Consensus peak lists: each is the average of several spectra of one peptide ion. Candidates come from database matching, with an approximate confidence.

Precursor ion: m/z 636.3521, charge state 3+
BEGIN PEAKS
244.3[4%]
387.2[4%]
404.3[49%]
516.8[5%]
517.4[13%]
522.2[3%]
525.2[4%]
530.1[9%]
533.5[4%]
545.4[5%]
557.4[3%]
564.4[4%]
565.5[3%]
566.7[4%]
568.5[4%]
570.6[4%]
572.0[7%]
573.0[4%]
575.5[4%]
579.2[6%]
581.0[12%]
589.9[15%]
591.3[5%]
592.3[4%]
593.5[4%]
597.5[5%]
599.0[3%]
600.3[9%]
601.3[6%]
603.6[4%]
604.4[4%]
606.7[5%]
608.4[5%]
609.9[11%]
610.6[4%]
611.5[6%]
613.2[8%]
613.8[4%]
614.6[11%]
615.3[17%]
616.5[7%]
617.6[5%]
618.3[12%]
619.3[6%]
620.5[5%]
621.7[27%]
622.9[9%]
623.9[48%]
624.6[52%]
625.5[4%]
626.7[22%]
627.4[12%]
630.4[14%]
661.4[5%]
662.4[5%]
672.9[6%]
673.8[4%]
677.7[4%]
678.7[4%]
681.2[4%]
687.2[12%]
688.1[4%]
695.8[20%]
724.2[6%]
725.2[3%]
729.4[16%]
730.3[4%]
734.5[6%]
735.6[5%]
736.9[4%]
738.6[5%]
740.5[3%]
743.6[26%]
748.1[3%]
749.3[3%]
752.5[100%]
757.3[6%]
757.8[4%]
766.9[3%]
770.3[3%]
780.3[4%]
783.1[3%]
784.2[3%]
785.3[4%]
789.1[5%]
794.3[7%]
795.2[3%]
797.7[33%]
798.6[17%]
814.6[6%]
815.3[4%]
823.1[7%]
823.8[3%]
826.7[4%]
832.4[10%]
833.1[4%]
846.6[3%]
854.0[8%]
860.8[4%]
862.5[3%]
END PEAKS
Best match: GNLHINLLDSTVILC[Carbamidomethyl]PK, probability 0.98
Modifications: carbamidomethylation on C15
Monoisotopic mass: 1906.0346 Da
Intensity explained: 30%
Protein: Oxysterol-binding protein-like protein 1 (obp1, O94512)
Organism: Schizosaccharomyces pombe
Order not shown by the fragments: G1-T11, V12-I13, P16-K17
Fragment ions: 752.5 (b14++) | 404.3 (y3) | 743.6 (y13++ or b14-H2O++) | 695.8 (b13++) | 729.4 (y6) | 589.9 (b11++) | 687.2 (y12++ or b13-H2O++) | 581.0 (b11-H2O++) | 832.4 (b15++) | 730.3 (y6 isotope) | 244.3 (y2)

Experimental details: Species of origin: Schizosaccharomyces pombe. MS2 fragmentation method: CID. Low-resolution MS/MS; allow 0.5 m/z on fragment masses.